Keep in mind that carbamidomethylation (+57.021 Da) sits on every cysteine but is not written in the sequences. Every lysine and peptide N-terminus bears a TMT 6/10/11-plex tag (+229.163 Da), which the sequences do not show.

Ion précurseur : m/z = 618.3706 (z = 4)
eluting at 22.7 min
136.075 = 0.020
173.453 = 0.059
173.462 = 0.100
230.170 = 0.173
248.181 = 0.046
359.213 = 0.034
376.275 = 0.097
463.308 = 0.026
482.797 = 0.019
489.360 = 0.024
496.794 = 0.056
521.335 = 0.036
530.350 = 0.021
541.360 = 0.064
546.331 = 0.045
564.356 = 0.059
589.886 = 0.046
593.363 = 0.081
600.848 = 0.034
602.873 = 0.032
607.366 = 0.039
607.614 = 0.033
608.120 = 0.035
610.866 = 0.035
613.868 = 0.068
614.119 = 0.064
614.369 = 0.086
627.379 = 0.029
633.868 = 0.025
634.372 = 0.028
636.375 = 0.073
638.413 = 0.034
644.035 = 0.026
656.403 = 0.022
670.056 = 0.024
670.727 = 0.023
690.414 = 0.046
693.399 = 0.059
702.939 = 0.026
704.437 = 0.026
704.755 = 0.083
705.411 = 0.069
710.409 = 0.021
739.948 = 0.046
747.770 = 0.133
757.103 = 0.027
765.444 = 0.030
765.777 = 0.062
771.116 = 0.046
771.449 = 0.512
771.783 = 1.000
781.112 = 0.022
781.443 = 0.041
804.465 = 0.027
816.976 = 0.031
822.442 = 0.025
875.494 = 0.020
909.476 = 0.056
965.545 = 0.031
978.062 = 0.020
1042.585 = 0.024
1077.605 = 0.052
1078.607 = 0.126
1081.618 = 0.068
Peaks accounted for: y1 376.275, y2 463.308, y3 564.356, y4 693.399, y5 822.442, y6 909.476, y7^2+ 633.868, y8^2+ 690.414, y9^2+ 739.948, y10^2+ 804.465, y12^3+ 704.755, b1 359.213, b4^2+ 496.794, b5^2+ 546.331, b6^2+ 602.873, b7^3+ 521.335, b9^3+ 593.363, b10^3+ 636.375, b11^3+ 670.056, p-H2O^4+ 613.868, p-NH3^4+ 614.119, internal-FKE 634.372, tag ion 230.170, p-NH3^4+ M+1 614.369
Sequence: EFKEVLKSEETSK, probability 99%
PTMs: only the fixed ones; Molecular formula: C100[13C]16H192N20[15N]4O33; Mass error: +1.3 ppm; Cleavages seen: 11 of 12; Protein: Ubiquitin-conjugating enzyme E2 K (UBE2K, P61086); Protein positions: 12-24; Neutral mass: 2469.453 Da; Residues whose order the peaks leave open: F2-K3

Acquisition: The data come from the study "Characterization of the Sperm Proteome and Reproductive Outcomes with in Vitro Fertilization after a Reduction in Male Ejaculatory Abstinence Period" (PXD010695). In terms of species, the sample is from Homo sapiens. Enzyme used for proteolysis: trypsin. Spectra from Orbitrap Fusion, fragmentation method HCD.